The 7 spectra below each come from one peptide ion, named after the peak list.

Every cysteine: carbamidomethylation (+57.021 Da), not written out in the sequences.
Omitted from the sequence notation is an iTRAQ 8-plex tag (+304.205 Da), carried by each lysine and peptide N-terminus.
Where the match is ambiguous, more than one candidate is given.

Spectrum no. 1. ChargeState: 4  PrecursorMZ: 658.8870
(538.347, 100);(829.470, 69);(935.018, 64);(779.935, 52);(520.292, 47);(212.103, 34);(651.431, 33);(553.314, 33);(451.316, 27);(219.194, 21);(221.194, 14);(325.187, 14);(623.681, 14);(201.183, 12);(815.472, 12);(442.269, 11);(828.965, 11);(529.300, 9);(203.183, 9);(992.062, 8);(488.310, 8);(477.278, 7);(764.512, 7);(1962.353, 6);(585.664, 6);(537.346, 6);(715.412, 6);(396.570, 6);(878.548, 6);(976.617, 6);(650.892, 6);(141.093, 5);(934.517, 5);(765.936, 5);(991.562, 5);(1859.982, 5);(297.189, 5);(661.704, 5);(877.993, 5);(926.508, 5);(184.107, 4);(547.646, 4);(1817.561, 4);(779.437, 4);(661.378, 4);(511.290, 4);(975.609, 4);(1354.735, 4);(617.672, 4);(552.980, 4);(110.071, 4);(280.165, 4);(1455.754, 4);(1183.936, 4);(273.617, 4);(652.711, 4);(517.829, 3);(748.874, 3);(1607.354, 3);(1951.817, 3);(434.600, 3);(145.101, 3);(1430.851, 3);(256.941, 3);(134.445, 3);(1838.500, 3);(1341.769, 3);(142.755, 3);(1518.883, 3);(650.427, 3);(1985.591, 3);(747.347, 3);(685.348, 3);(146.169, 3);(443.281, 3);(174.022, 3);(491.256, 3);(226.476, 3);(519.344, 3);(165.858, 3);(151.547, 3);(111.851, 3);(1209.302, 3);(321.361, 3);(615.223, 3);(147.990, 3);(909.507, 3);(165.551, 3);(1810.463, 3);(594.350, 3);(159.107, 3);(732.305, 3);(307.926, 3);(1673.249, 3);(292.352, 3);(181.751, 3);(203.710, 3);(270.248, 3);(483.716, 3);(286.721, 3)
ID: HSPEKLEEVPNILSK
Estimated confidence: 99%
Modified residues: only the fixed ones | Precursor error: -6.6 ppm | Share of listed intensity explained: 67% | Backbone bonds with an ion: 12 of 14 | Precursor neutral mass: 2631.519 Da
Fragment matches: y1 +K = 451.316, y2 +S = 538.347, y3 +L = 651.431, y4 +I = 764.512, y6 +PN = 975.609, y6++ = 488.310, b1 +H = 442.269, b2 +S = 529.300, b5++ +PEK = 594.350, b5+++ = 396.570, b6++ +L = 650.892, b7++ +E = 715.412, b7+++ = 477.278, b8++ +E = 779.935, b8+++ = 520.292, b9++ +V = 829.470, b9+++ = 553.314, b10++ +P = 877.993, b10+++ = 585.664, b11++ +N = 935.018, b11+++ = 623.681, b12++ +I = 991.562, b12+++ = 661.378, b2-H2O = 511.290, b11-NH3++ = 926.508, internal PN-CO = 184.107, internal PN = 212.103, internal PNI = 325.187, imm H = 110.071, b12+++ iso1 = 661.704, b12++ iso1 = 992.062

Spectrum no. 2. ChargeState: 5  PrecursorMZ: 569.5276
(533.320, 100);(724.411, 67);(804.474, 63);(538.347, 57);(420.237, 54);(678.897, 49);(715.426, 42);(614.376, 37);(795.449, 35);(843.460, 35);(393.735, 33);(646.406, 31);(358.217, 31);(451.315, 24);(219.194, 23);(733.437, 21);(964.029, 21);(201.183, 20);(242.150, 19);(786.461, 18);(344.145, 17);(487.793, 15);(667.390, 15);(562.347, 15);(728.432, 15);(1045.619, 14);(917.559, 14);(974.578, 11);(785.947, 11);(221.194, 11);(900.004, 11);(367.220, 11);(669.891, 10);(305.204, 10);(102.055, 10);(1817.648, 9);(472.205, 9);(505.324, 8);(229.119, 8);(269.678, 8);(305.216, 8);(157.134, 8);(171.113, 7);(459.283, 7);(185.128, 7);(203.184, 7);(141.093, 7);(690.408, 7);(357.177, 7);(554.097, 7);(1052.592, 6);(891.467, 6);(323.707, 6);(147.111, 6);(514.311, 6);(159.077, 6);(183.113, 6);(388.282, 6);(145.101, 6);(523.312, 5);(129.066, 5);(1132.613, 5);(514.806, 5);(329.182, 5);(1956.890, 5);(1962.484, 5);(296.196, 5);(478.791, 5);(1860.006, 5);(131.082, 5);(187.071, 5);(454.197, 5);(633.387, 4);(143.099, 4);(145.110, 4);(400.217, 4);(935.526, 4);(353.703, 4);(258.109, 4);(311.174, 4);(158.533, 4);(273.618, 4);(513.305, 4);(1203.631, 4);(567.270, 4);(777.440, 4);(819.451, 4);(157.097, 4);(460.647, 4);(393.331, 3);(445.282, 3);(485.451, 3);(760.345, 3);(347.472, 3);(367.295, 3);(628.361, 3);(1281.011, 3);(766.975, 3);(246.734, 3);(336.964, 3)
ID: DILSAIGALDDVEKAGESK
Estimated confidence: 99%
Modified residues: only the fixed ones | Precursor error: -1.4 ppm | Share of listed intensity explained: 71% | Backbone bonds with an ion: 18 of 18 | Precursor neutral mass: 2842.602 Da
Fragment matches: y1 +K = 451.315, y2 +S = 538.347, y2++ = 269.678, y3 +E = 667.390, y4 +G = 724.411, y5 +A = 795.449, y6++ +K = 614.376, y7++ +E = 678.897, y8++ +V = 728.432, y9++ +D = 785.947, y10++ +D = 843.460, y11++ +L = 900.004, y12++ +A = 935.526, y13++ +G = 964.029, b1 +D = 420.237, b2 +I = 533.320, b3 +L = 646.406, b4 +S = 733.437, b5 +A = 804.474, b6 +I = 917.559, b7 +G = 974.578, b8 +A = 1045.619, y4-H2O++ = 353.703, y5-H2O = 777.440, y7-H2O++ = 669.891, b4-H2O = 715.426, b5-H2O = 786.461, a2 = 505.324, internal GA = 129.066, internal SA-CO = 131.082, internal AI-CO = 157.134, internal SA = 159.077, internal IG = 171.113, internal AI = 185.128, internal GE = 187.071, internal LD = 229.119, internal AIG = 242.150, internal AGE = 258.109, internal SAIG = 329.182, internal LDD = 344.145, internal GALD = 357.177, internal EK = 562.347, internal EKA = 633.387, internal EKAG = 690.408, imm E = 102.055, tag ion = 305.216

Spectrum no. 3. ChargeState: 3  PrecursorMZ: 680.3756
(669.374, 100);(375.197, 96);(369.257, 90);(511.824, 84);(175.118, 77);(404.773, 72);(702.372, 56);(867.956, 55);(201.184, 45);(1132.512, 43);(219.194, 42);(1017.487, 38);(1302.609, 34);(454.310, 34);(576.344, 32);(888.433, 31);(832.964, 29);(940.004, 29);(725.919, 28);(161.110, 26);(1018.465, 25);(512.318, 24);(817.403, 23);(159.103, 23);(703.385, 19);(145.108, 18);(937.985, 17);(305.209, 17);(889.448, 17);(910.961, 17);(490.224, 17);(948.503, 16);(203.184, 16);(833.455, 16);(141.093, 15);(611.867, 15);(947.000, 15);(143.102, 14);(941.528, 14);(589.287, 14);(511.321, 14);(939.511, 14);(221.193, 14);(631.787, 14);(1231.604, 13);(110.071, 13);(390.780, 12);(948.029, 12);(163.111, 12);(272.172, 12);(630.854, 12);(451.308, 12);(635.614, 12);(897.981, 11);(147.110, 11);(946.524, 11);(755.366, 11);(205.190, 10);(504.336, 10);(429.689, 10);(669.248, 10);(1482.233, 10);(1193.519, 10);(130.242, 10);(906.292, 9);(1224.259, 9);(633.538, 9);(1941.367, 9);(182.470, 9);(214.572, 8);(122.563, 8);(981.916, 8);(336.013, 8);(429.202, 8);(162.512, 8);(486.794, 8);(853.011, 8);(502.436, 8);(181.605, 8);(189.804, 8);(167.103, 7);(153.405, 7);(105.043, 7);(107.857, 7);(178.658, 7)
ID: KAVDEADLVDAER
Estimated confidence: 99%
Modified residues: only the fixed ones | Precursor error: -5.2 ppm | Share of listed intensity explained: 55% | Backbone bonds with an ion: 11 of 12 | Precursor neutral mass: 2038.105 Da
Fragment matches: y1 +R = 175.118, y3 +AE = 375.197, y4 +D = 490.224, y5 +V = 589.287, y6 +L = 702.372, y7 +D = 817.403, y8 +A = 888.433, y9 +E = 1017.487, y10 +D = 1132.512, y12 +AV = 1302.609, b1++ +K = 369.257, b2++ +A = 404.773, b3++ +V = 454.310, b4++ +D = 511.824, b5++ +E = 576.344, b6++ +A = 611.867, b7++ +D = 669.374, b8++ +L = 725.919, b10++ +VD = 832.964, internal EADL = 429.202, tag ion = 305.209, b4++ iso1 = 512.318, y6 iso1 = 703.385, b10++ iso1 = 833.455, y8 iso1 = 889.448

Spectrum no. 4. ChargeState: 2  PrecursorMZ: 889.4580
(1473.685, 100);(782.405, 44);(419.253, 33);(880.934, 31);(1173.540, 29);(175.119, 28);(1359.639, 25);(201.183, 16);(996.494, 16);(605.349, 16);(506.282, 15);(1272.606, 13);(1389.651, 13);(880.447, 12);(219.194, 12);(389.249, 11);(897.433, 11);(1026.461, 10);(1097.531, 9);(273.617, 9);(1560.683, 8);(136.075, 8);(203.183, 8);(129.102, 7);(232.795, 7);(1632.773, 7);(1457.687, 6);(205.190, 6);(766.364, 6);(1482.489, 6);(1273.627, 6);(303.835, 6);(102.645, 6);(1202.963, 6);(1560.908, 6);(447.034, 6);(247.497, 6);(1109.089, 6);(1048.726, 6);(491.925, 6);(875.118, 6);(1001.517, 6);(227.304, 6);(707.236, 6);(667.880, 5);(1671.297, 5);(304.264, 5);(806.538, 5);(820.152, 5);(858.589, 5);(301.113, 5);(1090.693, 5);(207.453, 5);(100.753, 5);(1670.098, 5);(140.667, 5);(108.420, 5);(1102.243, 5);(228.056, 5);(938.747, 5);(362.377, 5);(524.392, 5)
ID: NSVFEDTYELTR
Estimated confidence: 90%
Modified residues: only the fixed ones | Precursor error: +10.0 ppm | Share of listed intensity explained: 47% | Backbone bonds with an ion: 9 of 11 | Precursor neutral mass: 1776.901 Da
Fragment matches: y1 +R = 175.119, y3 +LT = 389.249, y6 +TYE = 782.405, y7 +D = 897.433, y8 +E = 1026.461, y9 +F = 1173.540, y10 +V = 1272.606, y11 +S = 1359.639, b1 +N = 419.253, b2 +S = 506.282, b3 +V = 605.349, b6 +FED = 996.494, b7 +T = 1097.531, b9 +YE = 1389.651, precursor-H2O++ = 880.447, precursor-NH3++ = 880.934, imm Y = 136.075, y10 iso1 = 1273.627

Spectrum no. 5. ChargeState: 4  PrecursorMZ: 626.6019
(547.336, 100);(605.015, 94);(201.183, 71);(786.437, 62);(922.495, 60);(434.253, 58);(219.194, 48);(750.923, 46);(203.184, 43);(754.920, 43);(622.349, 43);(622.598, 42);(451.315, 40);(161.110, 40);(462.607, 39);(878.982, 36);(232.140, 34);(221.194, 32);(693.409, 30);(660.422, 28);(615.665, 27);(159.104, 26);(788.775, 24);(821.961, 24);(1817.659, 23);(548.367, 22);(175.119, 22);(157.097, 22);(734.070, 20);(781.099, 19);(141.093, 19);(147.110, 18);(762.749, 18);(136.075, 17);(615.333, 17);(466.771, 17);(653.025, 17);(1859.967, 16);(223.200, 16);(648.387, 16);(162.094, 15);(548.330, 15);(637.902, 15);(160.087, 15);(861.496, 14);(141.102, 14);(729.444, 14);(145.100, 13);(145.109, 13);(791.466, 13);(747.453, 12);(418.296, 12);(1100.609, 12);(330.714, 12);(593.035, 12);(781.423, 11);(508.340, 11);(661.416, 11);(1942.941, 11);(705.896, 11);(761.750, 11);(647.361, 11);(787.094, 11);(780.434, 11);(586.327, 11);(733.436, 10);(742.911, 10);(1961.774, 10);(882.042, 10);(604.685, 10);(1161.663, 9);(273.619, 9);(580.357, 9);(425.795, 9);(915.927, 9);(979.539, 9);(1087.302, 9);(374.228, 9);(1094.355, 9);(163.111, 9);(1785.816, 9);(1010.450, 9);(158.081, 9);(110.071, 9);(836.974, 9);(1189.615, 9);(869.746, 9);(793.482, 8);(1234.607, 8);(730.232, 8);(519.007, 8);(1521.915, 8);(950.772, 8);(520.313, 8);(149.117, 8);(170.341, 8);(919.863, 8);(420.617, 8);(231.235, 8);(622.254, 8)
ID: ELISNAADACDKKR
Estimated confidence: 99%
Modified residues: only the fixed ones | Precursor error: -8.3 ppm | Share of listed intensity explained: 37% | Backbone bonds with an ion: 10 of 13 | Precursor neutral mass: 2502.378 Da
Fragment matches: y1 +R = 175.119, y6++ = 693.409, y6+++ = 462.607, y7++ +D = 750.923, y8++ +A = 786.437, y9++ +A = 821.961, y10++ +N = 878.982, y10+++ = 586.327, y11++ +S = 922.495, y11+++ = 615.333, y12+++ +I = 653.025, b1 +E = 434.253, b2 +L = 547.336, b3 +I = 660.422, b4 +S = 747.453, b5 +N = 861.496, b9 = 1189.615, b4-H2O = 729.444, precursor-NH3++++ = 622.349, b2 iso1 = 548.330, y11+++ iso1 = 615.665, precursor-NH3++++ iso1 = 622.598, b3 iso1 = 661.416

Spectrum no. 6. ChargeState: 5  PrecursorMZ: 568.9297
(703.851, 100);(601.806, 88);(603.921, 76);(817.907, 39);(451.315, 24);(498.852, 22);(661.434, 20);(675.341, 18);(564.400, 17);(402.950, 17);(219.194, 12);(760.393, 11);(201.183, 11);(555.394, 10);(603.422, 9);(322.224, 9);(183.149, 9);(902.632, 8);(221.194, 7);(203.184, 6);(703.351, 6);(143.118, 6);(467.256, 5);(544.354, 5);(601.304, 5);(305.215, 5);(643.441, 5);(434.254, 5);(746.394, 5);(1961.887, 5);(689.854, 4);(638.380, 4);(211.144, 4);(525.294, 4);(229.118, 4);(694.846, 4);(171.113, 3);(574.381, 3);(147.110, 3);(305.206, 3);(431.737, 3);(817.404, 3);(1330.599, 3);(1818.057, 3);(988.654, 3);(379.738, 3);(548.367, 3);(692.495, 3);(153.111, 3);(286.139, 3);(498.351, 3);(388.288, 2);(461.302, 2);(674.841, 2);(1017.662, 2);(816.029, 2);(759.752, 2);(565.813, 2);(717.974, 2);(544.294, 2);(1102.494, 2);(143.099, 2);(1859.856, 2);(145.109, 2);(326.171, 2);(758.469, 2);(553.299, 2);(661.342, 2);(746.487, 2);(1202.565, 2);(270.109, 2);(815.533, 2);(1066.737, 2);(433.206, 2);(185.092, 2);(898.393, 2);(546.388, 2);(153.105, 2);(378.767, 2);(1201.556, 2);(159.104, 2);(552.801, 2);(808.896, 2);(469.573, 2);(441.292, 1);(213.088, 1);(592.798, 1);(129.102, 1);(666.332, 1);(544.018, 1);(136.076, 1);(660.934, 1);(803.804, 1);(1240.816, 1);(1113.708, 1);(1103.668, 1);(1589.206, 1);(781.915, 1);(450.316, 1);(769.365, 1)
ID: ESGQRAPGDFGLDPLKIK
Estimated confidence: 99%
Modified residues: only the fixed ones | Precursor error: -7.1 ppm | Share of listed intensity explained: 73% | Backbone bonds with an ion: 13 of 17 | Precursor neutral mass: 2839.612 Da
Fragment matches: y1 +K = 451.315, y2 +I = 564.400, y3++ +K = 498.852, y4++ +L = 555.394, y5++ +P = 603.921, y5+++ = 402.950, y6++ +D = 661.434, y6+++ = 441.292, y7++ +L = 717.974, y8++ +G = 746.487, b1 +E = 434.254, b5++ = 431.737, b6++ +A = 467.256, b8++ +PG = 544.294, b9++ +D = 601.806, b10++ +F = 675.341, b11++ +G = 703.851, b12++ +L = 760.393, b13++ +D = 817.907, b16+++ +PLK = 759.752, y2-H2O = 546.388, b9-H2O++ = 592.798, b10-H2O++ = 666.332, b11-H2O++ = 694.846, b13-H2O++ = 808.896, internal GL-CO = 143.118, internal GL = 171.113, internal PL-CO = 183.149, internal DP-CO = 185.092, internal PL = 211.144, internal DP = 213.088, internal LD = 229.118, internal PGD = 270.109, internal GLD = 286.139, internal LDP = 326.171, internal DFGL = 433.206, internal PLK = 643.441, internal DPLK = 758.469, tag ion = 305.215

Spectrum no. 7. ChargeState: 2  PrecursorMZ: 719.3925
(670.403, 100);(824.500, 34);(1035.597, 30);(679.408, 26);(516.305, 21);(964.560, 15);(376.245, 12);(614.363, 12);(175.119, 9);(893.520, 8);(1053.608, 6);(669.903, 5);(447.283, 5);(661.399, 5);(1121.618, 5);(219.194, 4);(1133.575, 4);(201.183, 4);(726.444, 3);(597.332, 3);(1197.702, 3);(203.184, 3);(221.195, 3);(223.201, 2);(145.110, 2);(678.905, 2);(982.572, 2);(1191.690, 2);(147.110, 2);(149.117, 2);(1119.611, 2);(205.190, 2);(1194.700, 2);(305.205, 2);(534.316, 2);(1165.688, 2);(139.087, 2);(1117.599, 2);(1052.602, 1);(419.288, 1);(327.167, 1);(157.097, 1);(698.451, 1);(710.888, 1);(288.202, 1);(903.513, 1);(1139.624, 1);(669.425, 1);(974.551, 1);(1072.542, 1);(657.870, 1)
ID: AAS(+79.97)PLPSAAIR
Estimated confidence: 99%
Modified residues: phosphorylation on S3 | Precursor error: +0.6 ppm | Share of listed intensity explained: 63% | Backbone bonds with an ion: 6 of 10 | Precursor neutral mass: 1436.770 Da
Fragment matches: y1 +R = 175.119, y2 +I = 288.202, y6 = 614.363, y8 +PL = 824.500, b1 +A = 376.245, b2 +A = 447.283, y6-NH3 = 597.332, y9-H3PO4 = 893.520, y10-H3PO4 = 964.560, b3-H3PO4 = 516.305, b5-H3PO4 = 726.444, b9-H3PO4 = 1052.602, b10-H3PO4 = 1165.688, a2 = 419.288, precursor-H3PO4++ = 670.403, precursor-NH3++ = 710.888, internal PSAA = 327.167

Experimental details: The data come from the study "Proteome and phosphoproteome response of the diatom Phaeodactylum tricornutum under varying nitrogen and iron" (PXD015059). Origin (species): Phaeodactylum tricornutum. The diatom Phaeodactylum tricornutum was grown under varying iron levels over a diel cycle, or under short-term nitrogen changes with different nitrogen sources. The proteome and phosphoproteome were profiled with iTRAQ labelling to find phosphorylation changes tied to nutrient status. The instrument was LTQ Orbitrap Velos.